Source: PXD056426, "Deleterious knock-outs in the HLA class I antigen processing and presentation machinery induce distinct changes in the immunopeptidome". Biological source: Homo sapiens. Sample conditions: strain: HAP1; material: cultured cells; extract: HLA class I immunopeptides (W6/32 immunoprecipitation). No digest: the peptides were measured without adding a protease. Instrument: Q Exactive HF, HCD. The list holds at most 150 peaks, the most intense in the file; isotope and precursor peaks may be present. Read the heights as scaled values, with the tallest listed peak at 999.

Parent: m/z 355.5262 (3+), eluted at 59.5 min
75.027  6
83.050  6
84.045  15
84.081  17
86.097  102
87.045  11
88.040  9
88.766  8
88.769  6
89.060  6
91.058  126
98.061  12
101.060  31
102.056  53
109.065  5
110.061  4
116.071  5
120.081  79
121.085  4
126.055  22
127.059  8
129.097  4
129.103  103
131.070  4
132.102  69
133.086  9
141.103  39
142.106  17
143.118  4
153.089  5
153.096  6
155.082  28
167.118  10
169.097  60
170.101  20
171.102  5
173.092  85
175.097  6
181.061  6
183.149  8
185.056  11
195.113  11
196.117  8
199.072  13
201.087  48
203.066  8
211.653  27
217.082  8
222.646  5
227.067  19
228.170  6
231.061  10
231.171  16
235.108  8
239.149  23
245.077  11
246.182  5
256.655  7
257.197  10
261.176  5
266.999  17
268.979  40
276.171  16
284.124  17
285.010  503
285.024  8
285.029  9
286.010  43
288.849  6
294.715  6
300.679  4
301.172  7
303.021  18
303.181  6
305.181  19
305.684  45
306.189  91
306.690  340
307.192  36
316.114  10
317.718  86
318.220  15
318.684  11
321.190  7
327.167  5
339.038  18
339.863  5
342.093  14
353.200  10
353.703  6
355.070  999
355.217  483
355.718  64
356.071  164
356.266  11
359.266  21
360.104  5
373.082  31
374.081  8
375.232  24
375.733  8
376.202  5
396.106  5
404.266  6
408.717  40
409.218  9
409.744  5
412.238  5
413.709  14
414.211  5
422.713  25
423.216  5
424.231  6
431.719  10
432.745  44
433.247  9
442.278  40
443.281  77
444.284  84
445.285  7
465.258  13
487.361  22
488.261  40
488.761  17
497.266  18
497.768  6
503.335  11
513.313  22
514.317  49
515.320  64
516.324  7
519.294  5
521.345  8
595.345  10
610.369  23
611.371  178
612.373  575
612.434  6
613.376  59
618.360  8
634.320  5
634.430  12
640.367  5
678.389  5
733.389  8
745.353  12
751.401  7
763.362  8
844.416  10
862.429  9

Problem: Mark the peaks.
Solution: 132.102 is y1 +L, 231.171 is y2 +V, 359.266 is y3 +K, 487.361 is y4 +K, 634.430 is y5 +F, 317.718 is y5^2+, 375.232 is y6^2+ +D, 432.745 is y7^2+ +D, 497.266 is y8^2+ +E, 201.087 is b2 +AE, 316.114 is b3 +D, 424.231 is y7-NH3^2+, 488.261 is y8-H2O^2+, 173.092 is a2, 84.045 is imm. E-H2O, 84.081 is imm. K-NH3, 86.097 is imm. L/I, 88.040 is imm. D, 102.056 is imm. E, 120.081 is imm. F, 121.085 is imm. F M+1, 318.220 is y5^2+ M+1, 375.733 is y6^2+ M+1, 433.247 is y7^2+ M+1, 488.761 is y8-H2O^2+ M+1, 497.768 is y8^2+ M+1

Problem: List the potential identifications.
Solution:
  AEDDFKKVL, 99%

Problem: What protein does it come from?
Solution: DnaJ homolog subfamily C member 3 (DNAJC3, Q13217), residues 124 to 132.

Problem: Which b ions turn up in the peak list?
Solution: b2 and b3.

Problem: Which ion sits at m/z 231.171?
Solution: The peak at m/z 231.171 comes from y2, that is, the last 2 residues (VL), charge 1+.